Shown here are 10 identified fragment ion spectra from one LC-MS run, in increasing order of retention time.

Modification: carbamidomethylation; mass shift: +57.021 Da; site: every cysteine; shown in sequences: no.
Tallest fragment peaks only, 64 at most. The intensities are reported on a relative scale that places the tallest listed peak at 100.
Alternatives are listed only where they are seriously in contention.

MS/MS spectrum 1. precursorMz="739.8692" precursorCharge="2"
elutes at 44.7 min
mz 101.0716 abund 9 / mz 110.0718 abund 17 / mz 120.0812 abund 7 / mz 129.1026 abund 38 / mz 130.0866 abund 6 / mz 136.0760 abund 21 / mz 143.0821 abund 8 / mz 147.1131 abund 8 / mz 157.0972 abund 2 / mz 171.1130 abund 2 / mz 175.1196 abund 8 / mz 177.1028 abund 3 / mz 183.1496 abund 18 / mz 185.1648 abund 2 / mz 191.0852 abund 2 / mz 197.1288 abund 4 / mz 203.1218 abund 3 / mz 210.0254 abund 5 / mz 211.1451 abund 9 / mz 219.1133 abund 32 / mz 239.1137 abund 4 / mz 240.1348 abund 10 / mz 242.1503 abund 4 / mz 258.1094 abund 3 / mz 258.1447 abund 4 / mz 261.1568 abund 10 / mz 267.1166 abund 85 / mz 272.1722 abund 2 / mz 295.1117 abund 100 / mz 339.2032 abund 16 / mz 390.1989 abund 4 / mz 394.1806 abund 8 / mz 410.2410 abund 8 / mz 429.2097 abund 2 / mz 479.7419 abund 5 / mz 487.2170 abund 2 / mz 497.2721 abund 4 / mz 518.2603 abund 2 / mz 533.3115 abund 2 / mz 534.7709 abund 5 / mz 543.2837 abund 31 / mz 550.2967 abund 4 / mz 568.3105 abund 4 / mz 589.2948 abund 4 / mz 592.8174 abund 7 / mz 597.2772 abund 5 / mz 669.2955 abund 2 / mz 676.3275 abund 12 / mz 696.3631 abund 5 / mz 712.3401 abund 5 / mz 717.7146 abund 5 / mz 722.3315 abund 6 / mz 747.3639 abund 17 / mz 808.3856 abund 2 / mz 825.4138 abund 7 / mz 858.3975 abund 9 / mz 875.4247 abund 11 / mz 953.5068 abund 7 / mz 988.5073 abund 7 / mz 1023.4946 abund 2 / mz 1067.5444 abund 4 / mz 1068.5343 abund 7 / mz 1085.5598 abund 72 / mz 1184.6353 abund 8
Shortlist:
* YMVPLQASAQEKN (confidence 99%)
Modified residues: none
Bonds covered: 10 of 12
Protein: Solute carrier family 22 member 6 (SLC22A6, Q4U2R8)
Species: Homo sapiens
Fragment annotation: 101.0716: Imm-Q | 136.0760: Imm-Y | 183.1496: internal-PL-CO | 197.1288: internal-VP | 211.1451: internal-PL | 240.1348: internal-EK-H2O | 242.1503: internal-LQ | 258.1094: internal-QE | 258.1447: internal-EK | 261.1568: y2 | 267.1166: a2 | 295.1117: b2 | 339.2032: internal-PLQ | 390.1989: y3 | 394.1806: b3 | 410.2410: internal-PLQA | 429.2097: y8-H2O^2 | 497.2721: internal-PLQAS | 518.2603: y4 | 534.7709: y10-NH3^2 | 543.2837: y10^2 | 568.3105: internal-PLQASA | 589.2948: y5 | 592.8174: y11^2 | 676.3275: y6 | 747.3639: y7 | 858.3975: y8-NH3 | 875.4247: y8 | 988.5073: y9 | 1067.5444: y10-H2O | 1068.5343: y10-NH3 | 1085.5598: y10 | 1184.6353: y11

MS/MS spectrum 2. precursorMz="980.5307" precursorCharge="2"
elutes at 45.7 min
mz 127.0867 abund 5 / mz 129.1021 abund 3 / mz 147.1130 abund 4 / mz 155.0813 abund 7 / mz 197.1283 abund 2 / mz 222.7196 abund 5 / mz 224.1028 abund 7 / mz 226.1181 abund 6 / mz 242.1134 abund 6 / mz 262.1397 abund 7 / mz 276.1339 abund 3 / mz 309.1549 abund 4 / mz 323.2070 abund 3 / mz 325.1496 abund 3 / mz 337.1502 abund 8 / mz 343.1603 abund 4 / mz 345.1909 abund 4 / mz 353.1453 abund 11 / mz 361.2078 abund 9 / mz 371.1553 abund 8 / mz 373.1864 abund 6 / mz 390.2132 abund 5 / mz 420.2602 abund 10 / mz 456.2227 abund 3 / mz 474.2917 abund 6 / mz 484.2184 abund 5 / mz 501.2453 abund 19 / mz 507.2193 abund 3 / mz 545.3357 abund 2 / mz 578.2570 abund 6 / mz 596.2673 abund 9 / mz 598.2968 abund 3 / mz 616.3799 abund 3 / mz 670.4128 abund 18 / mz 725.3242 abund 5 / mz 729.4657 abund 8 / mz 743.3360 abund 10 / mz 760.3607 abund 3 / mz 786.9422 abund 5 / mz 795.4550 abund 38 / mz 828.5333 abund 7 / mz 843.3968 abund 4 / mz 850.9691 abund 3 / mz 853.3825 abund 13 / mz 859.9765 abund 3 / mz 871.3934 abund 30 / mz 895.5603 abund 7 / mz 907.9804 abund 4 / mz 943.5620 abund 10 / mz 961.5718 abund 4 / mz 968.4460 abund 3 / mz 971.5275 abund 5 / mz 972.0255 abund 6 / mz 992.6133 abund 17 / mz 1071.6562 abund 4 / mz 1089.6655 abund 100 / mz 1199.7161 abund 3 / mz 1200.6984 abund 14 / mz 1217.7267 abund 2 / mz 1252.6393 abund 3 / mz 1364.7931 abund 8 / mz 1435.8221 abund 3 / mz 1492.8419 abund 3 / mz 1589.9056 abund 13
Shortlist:
* GPSEPGAFQPPPKPVIVDK (confidence 99%)
Modified residues: none
Bonds covered: 15 of 18
Protein: Large ribosomal subunit protein bL19m (MRPL19, P49406)
Species: Homo sapiens
Fragment annotation: 127.0867: a2 | 129.1021: y1-H2O | 147.1130: y1 | 155.0813: b2 | 197.1283: internal-PV | 224.1028: b3-H2O | 226.1181: internal-QP | 242.1134: b3 | 262.1397: y2 | 276.1339: internal-FQ | 323.2070: internal-PPK | 343.1603: a4 | 353.1453: b4-H2O | 361.2078: y3 | 371.1553: b4 | 373.1864: internal-FQP | 420.2602: internal-PPPK | 474.2917: y4 | 501.2453: internal-PGAFQ | 507.2193: b6-H2O | 545.3357: y10^2 | 578.2570: b7-H2O | 596.2673: b7 | 598.2968: internal-PGAFQP | 616.3799: internal-PPPKPV | 670.4128: y6 | 725.3242: b8-H2O | 743.3360: b8 | 786.9422: y15-NH3^2 | 795.4550: y15^2 | 843.3968: a9 | 850.9691: y16-H2O^2 | 853.3825: b9-H2O | 859.9765: y16^2 | 871.3934: b9 | 895.5603: y8 | 968.4460: b10 | 971.5275: p-H2O^2 | 972.0255: p-NH3^2 | 992.6133: y9 | 1071.6562: y10-H2O | 1089.6655: y10 | 1199.7161: y11-H2O | 1200.6984: y11-NH3 | 1217.7267: y11 | 1364.7931: y12 | 1435.8221: y13 | 1492.8419: y14 | 1589.9056: y15

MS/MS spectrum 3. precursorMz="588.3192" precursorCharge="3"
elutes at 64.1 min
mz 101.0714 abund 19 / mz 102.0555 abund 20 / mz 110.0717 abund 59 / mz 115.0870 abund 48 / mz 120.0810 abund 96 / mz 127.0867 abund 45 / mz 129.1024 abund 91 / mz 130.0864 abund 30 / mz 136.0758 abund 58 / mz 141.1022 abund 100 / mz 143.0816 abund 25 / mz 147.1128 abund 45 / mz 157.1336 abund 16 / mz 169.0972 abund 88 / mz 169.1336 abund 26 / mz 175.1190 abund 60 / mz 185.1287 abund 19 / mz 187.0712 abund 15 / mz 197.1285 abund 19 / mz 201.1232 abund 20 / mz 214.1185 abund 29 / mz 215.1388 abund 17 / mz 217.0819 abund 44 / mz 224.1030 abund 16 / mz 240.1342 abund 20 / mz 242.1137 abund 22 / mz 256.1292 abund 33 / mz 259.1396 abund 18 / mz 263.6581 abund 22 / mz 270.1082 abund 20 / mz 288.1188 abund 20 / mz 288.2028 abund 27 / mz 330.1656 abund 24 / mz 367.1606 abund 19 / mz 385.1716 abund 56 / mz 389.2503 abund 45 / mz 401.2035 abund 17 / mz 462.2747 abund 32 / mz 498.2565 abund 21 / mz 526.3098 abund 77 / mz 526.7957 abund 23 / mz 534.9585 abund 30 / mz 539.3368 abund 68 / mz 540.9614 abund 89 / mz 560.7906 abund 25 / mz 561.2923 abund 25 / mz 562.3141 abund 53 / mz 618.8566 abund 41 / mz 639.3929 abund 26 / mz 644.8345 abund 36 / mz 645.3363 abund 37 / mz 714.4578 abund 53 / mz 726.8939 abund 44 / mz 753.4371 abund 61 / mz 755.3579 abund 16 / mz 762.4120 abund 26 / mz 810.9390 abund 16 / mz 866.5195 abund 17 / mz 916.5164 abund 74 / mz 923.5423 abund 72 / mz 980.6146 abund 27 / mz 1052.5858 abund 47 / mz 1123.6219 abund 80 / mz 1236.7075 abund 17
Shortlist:
* AAPASEIAEGLNLHTIR (confidence 99%)
Modified residues: none
Bonds covered: 14 of 16
Protein: ADP-ribosylation factor-like protein 3 (ARL3, P36405)
Species: Homo sapiens
Fragment annotation: 102.0555: Imm-E | 110.0717: Imm-H | 115.0870: a2 | 143.0816: b2 | 175.1190: y1 | 240.1342: b3 | 256.1292: internal-PAS | 263.6581: y4^2 | 270.1082: internal-ASE-H2O | 288.1188: internal-ASE | 288.2028: y2 | 330.1656: internal-SEI | 385.1716: internal-PASE | 389.2503: y3 | 401.2035: internal-ASEI | 462.2747: y8^2 | 498.2565: internal-PASEI | 526.3098: y4 | 526.7957: y9^2 | 540.9614: y15^3 | 562.3141: y10^2 | 618.8566: y11^2 | 639.3929: y5 | 726.8939: y13^2 | 753.4371: y6 | 762.4120: y14^2 | 810.9390: y15^2 | 866.5195: y7 | 923.5423: y8 | 1052.5858: y9 | 1123.6219: y10 | 1236.7075: y11

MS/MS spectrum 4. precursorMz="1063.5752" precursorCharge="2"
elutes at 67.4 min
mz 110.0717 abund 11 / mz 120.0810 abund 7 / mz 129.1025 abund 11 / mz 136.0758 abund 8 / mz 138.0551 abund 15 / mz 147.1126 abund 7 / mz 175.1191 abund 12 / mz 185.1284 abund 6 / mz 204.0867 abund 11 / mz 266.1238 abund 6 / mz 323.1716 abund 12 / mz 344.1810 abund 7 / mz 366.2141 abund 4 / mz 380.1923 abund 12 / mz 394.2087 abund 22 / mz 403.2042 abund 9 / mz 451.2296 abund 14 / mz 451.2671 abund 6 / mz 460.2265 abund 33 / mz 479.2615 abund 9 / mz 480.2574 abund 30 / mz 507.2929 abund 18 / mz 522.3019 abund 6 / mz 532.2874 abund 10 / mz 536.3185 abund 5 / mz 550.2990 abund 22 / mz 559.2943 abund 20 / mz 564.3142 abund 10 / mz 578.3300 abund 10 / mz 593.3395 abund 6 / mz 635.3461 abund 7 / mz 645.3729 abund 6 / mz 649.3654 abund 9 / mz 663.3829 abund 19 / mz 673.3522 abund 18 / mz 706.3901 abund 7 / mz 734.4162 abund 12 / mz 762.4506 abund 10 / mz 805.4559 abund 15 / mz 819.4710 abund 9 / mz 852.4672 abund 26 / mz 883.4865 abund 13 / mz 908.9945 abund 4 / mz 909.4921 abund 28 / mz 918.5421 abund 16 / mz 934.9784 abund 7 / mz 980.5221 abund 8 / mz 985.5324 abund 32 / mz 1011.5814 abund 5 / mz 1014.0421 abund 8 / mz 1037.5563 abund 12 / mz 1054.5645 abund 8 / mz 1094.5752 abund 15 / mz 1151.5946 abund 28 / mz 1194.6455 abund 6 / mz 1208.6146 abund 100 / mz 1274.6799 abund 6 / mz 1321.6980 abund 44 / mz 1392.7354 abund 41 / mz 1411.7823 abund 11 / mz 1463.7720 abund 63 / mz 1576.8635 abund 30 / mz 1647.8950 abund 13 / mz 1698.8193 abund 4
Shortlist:
* VGPGPAAIAALGGGGAGPPVVGGGGGR (confidence 99%)
Modified residues: none
Bonds covered: 18 of 26
Protein: Oxysterol-binding protein 1 (OSBP, P22059)
Species: Homo sapiens
Fragment annotation: 129.1025: a2 | 175.1191: y1 | 185.1284: internal-AI | 323.1716: internal-PGPA | 394.2087: internal-PGPAA | 403.2042: y5 | 451.2671: a6 | 460.2265: y6 | 479.2615: b6 | 507.2929: internal-PGPAAI | 522.3019: a7 | 532.2874: b7-H2O | 550.2990: b7 | 559.2943: y7 | 645.3729: b8-H2O | 663.3829: b8 | 734.4162: b9 | 805.4559: b10 | 852.4672: y10 | 909.4921: y11 | 918.5421: b11 | 980.5221: y12 | 985.5324: y25^2 | 1014.0421: y26^2 | 1037.5563: y13 | 1054.5645: p-H2O^2 | 1094.5752: y14 | 1151.5946: y15 | 1208.6146: y16 | 1274.6799: b17 | 1321.6980: y17 | 1392.7354: y18 | 1463.7720: y19 | 1576.8635: y20 | 1647.8950: y21

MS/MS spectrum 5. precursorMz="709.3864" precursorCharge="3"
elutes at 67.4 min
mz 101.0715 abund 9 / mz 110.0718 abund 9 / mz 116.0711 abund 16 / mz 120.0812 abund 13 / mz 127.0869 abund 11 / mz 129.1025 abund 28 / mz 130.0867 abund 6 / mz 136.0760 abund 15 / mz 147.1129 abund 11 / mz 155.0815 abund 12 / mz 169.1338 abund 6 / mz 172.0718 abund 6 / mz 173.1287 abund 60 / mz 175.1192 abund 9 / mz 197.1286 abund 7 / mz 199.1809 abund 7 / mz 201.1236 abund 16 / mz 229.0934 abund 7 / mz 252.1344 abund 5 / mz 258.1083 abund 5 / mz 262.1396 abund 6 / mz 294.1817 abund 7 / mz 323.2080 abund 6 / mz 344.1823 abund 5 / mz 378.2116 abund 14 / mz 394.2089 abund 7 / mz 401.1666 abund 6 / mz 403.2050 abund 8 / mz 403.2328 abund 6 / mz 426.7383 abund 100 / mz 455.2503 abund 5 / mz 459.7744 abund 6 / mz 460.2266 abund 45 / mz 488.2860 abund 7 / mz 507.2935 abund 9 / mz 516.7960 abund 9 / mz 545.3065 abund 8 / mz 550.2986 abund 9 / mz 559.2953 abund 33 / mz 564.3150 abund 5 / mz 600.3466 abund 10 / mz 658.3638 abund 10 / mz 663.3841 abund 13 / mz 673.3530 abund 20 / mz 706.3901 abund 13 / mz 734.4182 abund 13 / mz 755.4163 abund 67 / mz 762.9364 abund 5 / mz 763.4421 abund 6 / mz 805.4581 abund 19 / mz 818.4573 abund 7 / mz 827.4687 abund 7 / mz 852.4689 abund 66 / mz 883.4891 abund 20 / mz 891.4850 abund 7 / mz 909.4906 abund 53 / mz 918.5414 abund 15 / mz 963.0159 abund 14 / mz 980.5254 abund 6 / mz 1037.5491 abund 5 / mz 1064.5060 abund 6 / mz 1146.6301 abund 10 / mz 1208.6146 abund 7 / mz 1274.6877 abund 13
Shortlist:
* VGPGPAAIAALGGGGAGPPVVGGGGGR (confidence 99%)
Modified residues: none
Bonds covered: 15 of 26
Protein: Oxysterol-binding protein 1 (OSBP, P22059)
Species: Homo sapiens
Fragment annotation: 127.0869: internal-GP-CO | 129.1025: a2 | 155.0815: internal-GP | 169.1338: internal-PV-CO | 172.0718: internal-GGG | 175.1192: y1 | 197.1286: internal-PV | 229.0934: internal-GGGG | 252.1344: internal-PGP | 294.1817: internal-PPV | 378.2116: y9^2 | 394.2089: internal-PGPAA | 403.2050: y5 | 426.7383: y10^2 | 455.2503: y11^2 | 460.2266: y6 | 507.2935: internal-PGPAAI | 550.2986: b7 | 559.2953: y7 | 658.3638: y8 | 663.3841: b8 | 734.4182: b9 | 755.4163: y9 | 805.4581: b10 | 852.4689: y10 | 909.4906: y11 | 918.5414: b11 | 980.5254: y12 | 1037.5491: y13 | 1146.6301: b15 | 1208.6146: y16 | 1274.6877: b17

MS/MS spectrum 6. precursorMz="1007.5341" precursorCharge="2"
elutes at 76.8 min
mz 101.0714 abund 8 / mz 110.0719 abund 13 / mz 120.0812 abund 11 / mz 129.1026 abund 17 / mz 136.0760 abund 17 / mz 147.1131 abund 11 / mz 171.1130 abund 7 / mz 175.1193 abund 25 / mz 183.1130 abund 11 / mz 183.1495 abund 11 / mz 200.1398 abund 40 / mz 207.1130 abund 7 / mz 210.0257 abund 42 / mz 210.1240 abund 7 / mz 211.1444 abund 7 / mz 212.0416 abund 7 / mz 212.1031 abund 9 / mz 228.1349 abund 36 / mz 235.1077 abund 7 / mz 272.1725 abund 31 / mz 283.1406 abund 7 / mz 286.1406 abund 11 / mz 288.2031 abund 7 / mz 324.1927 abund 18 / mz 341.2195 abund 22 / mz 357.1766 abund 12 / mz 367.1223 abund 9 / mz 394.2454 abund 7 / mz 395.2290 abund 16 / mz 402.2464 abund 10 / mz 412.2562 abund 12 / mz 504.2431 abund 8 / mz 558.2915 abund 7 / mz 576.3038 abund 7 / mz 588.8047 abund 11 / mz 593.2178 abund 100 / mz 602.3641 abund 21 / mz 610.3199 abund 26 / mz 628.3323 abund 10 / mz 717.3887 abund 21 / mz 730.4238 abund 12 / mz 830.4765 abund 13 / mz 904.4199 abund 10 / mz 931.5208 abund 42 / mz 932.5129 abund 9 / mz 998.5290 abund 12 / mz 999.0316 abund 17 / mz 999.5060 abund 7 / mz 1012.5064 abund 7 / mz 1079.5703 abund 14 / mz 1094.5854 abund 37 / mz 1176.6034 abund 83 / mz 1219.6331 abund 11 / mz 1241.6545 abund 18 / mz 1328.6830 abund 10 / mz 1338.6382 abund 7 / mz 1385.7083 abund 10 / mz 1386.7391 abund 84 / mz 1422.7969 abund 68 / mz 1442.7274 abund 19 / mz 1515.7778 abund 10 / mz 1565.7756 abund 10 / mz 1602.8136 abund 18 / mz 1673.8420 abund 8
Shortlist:
* QVLASEPIPFSDLQQVSR (confidence 90%)
Modified residues: none
Bonds covered: 8 of 17
Protein: Ragulator complex protein LAMTOR1 (LAMTOR1, Q6IAA8)
Species: Homo sapiens
Fragment annotation: 101.0714: a1 | 120.0812: Imm-F | 175.1193: y1 | 183.1495: internal-PI-CO | 200.1398: a2 | 207.1130: internal-FS-CO | 210.1240: b2-H2O | 211.1444: internal-PI | 228.1349: b2 | 235.1077: internal-FS | 324.1927: b3-NH3 | 341.2195: b3 | 357.1766: internal-DLQ | 394.2454: b4-H2O | 395.2290: b4-NH3 | 412.2562: b4 | 588.8047: y10^2 | 610.3199: b6-H2O | 628.3323: b6 | 730.4238: y6 | 998.5290: p-H2O^2 | 999.0316: p-NH3^2 | 1176.6034: y10 | 1386.7391: y12 | 1515.7778: y13 | 1602.8136: y14 | 1673.8420: y15

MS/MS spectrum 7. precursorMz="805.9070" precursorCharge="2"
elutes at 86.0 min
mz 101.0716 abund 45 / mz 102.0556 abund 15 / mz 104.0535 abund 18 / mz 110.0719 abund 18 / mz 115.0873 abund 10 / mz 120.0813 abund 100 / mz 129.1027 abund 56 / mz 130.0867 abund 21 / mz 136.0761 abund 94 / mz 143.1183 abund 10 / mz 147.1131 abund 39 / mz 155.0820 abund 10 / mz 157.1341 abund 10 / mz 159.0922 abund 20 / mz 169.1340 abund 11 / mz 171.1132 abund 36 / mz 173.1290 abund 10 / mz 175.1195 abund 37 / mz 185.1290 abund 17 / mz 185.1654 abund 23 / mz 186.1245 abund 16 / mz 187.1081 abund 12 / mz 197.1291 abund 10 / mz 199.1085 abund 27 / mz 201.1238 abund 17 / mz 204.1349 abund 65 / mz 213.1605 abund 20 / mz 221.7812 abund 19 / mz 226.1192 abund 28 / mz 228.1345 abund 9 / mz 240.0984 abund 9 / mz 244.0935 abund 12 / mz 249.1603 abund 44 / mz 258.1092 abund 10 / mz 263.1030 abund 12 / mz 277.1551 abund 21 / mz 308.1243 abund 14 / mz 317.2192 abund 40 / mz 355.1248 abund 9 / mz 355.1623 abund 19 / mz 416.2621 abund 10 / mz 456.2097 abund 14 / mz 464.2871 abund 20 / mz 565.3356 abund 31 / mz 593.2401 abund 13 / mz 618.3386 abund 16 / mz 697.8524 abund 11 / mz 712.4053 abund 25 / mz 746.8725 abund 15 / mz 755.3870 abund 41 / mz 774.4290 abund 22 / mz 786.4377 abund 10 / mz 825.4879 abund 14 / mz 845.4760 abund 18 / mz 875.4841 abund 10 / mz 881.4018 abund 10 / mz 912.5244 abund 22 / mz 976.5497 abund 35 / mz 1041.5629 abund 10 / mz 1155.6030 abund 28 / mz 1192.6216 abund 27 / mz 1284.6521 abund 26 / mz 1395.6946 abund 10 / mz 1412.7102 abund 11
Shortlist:
* TPQENESLFTFLGK (confidence 99%)
Modified residues: none
Bonds covered: 13 of 13
Protein: Actin nucleation-promoting factor WASL (WASL, O00401)
Species: Homo sapiens
Fragment annotation: 101.0716: Imm-Q | 102.0556: Imm-E | 120.0813: Imm-F | 129.1027: y1-H2O | 130.0867: y1-NH3 | 147.1131: y1 | 171.1132: a2 | 173.1290: internal-SL-CO | 186.1245: y2-H2O | 187.1081: y2-NH3 | 199.1085: b2 | 201.1238: internal-SL | 204.1349: y2 | 226.1192: internal-PQ | 240.0984: internal-QE-H2O | 244.0935: internal-EN | 258.1092: internal-QE | 317.2192: y3 | 355.1623: internal-PQE | 456.2097: b4 | 464.2871: y4 | 565.3356: y5 | 697.8524: y12-H2O^2 | 712.4053: y6 | 746.8725: y13-NH3^2 | 755.3870: y13^2 | 825.4879: y7 | 881.4018: b8-H2O | 912.5244: y8 | 1041.5629: y9 | 1155.6030: y10 | 1284.6521: y11 | 1395.6946: y12-NH3 | 1412.7102: y12

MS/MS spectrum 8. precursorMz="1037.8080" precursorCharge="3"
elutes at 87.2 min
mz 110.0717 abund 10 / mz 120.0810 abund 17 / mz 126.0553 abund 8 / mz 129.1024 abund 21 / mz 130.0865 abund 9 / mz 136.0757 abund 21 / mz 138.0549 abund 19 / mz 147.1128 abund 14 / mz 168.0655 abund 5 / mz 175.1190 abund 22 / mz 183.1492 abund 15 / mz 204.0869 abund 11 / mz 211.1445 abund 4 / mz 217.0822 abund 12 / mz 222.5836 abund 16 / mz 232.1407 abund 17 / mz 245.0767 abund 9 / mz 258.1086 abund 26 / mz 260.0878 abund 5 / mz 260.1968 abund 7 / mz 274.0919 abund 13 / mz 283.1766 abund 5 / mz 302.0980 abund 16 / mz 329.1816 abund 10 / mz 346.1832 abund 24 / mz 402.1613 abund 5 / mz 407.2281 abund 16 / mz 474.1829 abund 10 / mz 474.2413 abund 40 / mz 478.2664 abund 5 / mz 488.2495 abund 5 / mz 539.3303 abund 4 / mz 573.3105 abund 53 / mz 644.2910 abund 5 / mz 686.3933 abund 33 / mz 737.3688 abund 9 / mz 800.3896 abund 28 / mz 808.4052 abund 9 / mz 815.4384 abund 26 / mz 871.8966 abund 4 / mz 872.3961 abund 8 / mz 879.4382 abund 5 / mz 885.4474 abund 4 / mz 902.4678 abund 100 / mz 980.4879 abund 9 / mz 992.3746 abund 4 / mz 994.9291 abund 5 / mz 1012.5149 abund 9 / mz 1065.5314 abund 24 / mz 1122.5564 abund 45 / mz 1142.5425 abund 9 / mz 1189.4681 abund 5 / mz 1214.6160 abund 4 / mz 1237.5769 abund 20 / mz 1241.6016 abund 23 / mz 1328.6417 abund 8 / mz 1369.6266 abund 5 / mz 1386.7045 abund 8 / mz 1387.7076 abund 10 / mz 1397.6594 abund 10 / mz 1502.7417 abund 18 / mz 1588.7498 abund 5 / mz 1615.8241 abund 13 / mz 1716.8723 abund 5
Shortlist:
* EGATGLRPSGTVSCPICMDGYSEIVQNGR (confidence 90%)
Modified residues: only the fixed ones
Bonds covered: 12 of 28
Protein: E3 ubiquitin-protein ligase RNF4 (RNF4, P78317)
Species: Homo sapiens
Fragment annotation: 136.0757: Imm-Y | 175.1190: y1 | 183.1492: internal-PI-CO | 211.1445: internal-PI | 217.0822: internal-SE | 232.1407: y2 | 258.1086: b3 | 346.1832: y3 | 474.2413: y4 | 573.3105: y5 | 686.3933: y6 | 815.4384: y7 | 885.4474: y8-NH3 | 902.4678: y8 | 1065.5314: y9 | 1122.5564: y10 | 1237.5769: y11

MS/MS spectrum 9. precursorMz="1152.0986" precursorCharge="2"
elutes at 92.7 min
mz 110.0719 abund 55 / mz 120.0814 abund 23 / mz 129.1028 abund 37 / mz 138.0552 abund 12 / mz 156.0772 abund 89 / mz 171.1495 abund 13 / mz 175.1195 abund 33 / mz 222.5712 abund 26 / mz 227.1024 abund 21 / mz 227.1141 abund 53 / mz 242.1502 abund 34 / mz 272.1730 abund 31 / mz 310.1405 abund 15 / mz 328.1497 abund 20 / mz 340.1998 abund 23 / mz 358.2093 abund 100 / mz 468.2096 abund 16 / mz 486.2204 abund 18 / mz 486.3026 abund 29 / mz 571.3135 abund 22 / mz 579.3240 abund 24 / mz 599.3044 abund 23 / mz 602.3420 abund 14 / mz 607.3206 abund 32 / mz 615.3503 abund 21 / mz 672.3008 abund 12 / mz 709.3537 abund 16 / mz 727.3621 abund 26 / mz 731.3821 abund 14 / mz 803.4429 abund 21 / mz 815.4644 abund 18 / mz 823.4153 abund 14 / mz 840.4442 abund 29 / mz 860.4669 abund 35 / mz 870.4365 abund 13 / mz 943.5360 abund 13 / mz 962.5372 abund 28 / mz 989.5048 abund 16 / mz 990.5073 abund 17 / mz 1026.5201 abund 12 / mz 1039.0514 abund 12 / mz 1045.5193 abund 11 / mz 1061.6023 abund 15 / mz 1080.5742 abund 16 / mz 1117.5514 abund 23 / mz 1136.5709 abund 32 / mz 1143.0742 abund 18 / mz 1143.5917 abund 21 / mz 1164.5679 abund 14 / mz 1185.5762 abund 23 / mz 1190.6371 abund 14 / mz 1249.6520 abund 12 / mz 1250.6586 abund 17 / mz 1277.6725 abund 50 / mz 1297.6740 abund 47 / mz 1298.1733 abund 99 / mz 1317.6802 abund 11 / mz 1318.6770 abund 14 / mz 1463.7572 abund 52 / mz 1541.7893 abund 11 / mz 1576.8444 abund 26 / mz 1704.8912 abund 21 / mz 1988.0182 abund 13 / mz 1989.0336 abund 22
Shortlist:
* PETTGIQIWSEVFTVEKPGGK (confidence 99%)
Modified residues: none
Bonds covered: 14 of 20
Protein: Atlastin-3 (ATL3, Q6DD88)
Species: Homo sapiens
Fragment annotation: 120.0814: Imm-F | 129.1028: y1-H2O | 227.1024: b2 | 310.1405: b3-H2O | 328.1497: b3 | 340.1998: y4-H2O | 358.2093: y4 | 468.2096: b5-H2O | 486.2204: b5 | 486.3026: y5 | 599.3044: b6 | 615.3503: y6 | 709.3537: b7-H2O | 727.3621: b7 | 815.4644: y8 | 823.4153: b8-NH3 | 840.4442: b8 | 962.5372: y9 | 1026.5201: b9 | 1039.0514: y19^2 | 1061.6023: y10 | 1143.5917: p-NH3^2 | 1190.6371: y11 | 1277.6725: y12 | 1463.7572: y13 | 1576.8444: y14 | 1704.8912: y15

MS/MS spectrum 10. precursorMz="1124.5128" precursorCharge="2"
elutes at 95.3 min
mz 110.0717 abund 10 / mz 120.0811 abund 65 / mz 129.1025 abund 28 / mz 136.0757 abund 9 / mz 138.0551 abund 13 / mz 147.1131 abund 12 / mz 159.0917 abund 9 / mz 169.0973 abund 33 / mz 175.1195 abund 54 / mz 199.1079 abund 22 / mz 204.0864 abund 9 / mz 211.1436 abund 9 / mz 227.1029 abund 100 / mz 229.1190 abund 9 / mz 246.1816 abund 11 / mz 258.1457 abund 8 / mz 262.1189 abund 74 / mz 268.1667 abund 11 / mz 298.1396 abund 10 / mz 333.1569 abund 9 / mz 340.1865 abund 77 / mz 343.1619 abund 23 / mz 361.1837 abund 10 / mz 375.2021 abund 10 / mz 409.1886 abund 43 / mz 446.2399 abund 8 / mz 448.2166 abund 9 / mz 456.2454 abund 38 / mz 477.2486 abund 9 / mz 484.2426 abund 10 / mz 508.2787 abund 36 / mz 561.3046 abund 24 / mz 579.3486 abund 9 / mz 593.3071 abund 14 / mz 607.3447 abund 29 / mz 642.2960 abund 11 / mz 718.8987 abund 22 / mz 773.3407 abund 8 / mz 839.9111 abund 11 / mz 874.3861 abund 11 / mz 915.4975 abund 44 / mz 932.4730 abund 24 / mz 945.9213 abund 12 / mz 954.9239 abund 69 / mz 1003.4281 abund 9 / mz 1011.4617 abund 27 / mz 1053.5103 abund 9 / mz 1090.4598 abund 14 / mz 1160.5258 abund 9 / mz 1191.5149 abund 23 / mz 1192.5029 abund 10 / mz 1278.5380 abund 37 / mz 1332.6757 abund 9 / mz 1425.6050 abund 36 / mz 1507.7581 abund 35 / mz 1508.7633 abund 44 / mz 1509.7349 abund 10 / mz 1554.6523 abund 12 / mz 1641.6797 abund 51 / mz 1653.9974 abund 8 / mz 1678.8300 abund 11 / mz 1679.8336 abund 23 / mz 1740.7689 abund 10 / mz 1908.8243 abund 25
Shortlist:
* PELPAVSEFSTSETMGHSADR (confidence 99%)
Modified residues: none
Bonds covered: 16 of 20
Protein: Trifunctional enzyme subunit beta, mitochondrial (HADHB, P55084)
Species: Homo sapiens
Fragment annotation: 110.0717: Imm-H | 120.0811: Imm-F | 169.0973: internal-PA | 175.1195: y1 | 199.1079: a2 | 211.1436: internal-LP | 227.1029: b2 | 258.1457: internal-AVS | 268.1667: internal-PAV | 340.1865: b3 | 361.1837: y3 | 448.2166: y4 | 484.2426: internal-PAVSE | 508.2787: b5 | 579.3486: a6 | 607.3447: b6 | 642.2960: y6 | 773.3407: y7 | 874.3861: y8 | 945.9213: y18-H2O^2 | 954.9239: y18^2 | 1003.4281: y9 | 1011.4617: y19^2 | 1090.4598: y10 | 1191.5149: y11 | 1278.5380: y12 | 1425.6050: y13 | 1554.6523: y14 | 1641.6797: y15 | 1740.7689: y16 | 1908.8243: y18

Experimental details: This sample is of Homo sapiens origin. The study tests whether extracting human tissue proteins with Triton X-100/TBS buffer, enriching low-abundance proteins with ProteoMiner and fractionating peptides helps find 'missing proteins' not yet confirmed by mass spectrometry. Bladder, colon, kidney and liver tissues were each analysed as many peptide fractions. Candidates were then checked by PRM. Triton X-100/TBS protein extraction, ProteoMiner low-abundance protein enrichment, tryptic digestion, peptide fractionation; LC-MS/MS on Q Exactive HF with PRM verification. Conditions of this sample: material: kidney tissue; method: LC-MS/MS, Q Exactive HF. Fragmented by HCD.